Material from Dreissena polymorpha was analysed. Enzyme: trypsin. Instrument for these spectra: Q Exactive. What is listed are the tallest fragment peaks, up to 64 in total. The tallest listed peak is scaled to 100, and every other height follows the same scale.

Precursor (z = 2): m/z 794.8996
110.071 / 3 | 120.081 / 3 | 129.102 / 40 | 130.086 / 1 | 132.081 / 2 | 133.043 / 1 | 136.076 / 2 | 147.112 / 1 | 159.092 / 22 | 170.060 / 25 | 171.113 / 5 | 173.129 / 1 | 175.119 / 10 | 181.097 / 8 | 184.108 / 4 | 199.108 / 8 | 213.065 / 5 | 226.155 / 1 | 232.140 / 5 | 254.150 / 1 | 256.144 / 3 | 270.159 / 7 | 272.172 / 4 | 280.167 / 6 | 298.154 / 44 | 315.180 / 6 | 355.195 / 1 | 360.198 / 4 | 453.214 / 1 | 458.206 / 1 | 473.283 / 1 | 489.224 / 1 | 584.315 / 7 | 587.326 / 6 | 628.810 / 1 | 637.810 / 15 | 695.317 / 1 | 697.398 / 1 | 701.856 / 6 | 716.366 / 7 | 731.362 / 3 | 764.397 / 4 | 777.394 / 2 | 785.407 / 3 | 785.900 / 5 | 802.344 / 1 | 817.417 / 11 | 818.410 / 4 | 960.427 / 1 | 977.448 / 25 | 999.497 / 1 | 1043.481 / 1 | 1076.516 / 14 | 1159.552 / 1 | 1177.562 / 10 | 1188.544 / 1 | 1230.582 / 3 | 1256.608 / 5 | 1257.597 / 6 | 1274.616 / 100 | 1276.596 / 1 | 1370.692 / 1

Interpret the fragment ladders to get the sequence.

From precursor m/z 794.8996 and charge 2+, the neutral mass comes to 1587.785 Da.

Reading the y ions from the C-terminus, with water plus a proton (19.018) as the start:
y1 175.119: +156.101 = R
y2 232.140: +57.021 = G
y3 360.198: +128.058 = Q
y4 473.283: +113.085 = L/I
y5 587.326: +114.043 = N
y6 716.366: +129.040 = E
y7 817.417: +101.051 = T
y8 977.448: +160.031 = C(+57.02)
y9 1076.516: +99.068 = V
y10 1177.562: +101.046 = T
y11 1274.616: +97.054 = P
Step from the final y ion to the whole peptide (MH+): 314.18 = possibly K + W (order not shown)

From these steps alone: [314.18]PTVC(cam)TENLQGR. L = Leu or Ile.

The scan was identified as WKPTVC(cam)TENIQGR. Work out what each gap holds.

314.18: WK, 314.174 by calculation
The whole peptide comes to 1587.783 Da, against 1587.785 measured.

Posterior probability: 99%
Peak annotations:
- 133.043: C(cam) immonium
- 159.092: W immonium
- 171.113: PT-CO internal
- 175.119: y1
- 181.097: PT-H2O internal
- 199.108: PT internal
- 226.155: KP internal
- 232.140: y2
- 298.154: b2-NH3
- 315.180: b2
- 360.198: y3
- 458.206: PTVC(cam) internal
- 473.283: y4
- 489.224: y8²⁺
- 587.326: y5
- 628.810: y11-H2O²⁺
- 637.810: y11²⁺
- 701.856: y12²⁺
- 716.366: y6
- 785.900: prec-H2O²⁺
- 817.417: y7
- 960.427: y8-NH3
- 977.448: y8
- 1076.516: y9
- 1159.552: y10-H2O
- 1177.562: y10
- 1256.608: y11-H2O
- 1257.597: y11-NH3
- 1274.616: y11